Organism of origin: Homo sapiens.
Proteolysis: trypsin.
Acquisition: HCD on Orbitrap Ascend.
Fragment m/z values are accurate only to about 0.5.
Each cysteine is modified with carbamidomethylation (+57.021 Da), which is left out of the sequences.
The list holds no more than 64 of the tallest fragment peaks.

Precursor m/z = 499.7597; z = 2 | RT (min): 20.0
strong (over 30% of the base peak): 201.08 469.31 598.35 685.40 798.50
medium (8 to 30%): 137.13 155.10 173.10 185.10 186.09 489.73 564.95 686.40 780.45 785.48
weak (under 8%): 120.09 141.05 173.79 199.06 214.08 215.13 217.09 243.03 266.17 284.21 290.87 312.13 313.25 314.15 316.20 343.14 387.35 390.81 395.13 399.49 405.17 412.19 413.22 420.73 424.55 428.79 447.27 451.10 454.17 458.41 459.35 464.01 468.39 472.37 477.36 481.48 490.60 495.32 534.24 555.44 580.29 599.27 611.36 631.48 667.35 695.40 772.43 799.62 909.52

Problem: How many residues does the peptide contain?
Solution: Length: 9 residues.

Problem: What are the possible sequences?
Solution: AELSEGQVR[Label:13C(6)15N(4)] (near certain)

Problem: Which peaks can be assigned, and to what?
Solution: 185.10 y1+, 284.21 y2+, 412.19 y3+, 469.31 y4+, 598.35 y5+, 685.40 y6+, 798.50 y7+, 201.08 b2+, 314.15 b3+, 266.17 y2-H2O+, 580.29 y5-H2O+, 667.35 y6-H2O+, 780.45 y7-H2O+, 909.52 y8-H2O+, 173.10 a2+, 599.27 y5+ 13C, 686.40 y6+ 13C, 799.62 y7+ 13C

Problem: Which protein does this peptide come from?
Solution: Isoform 2 of Tropomyosin alpha-1 chain (TPM1, P09493-2), residues 127 to 135 (shared; other genes: 2).

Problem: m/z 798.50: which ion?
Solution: That's y7+ at m/z 798.50, in other words the last 7 residues (LSEGQVR), charge 1+.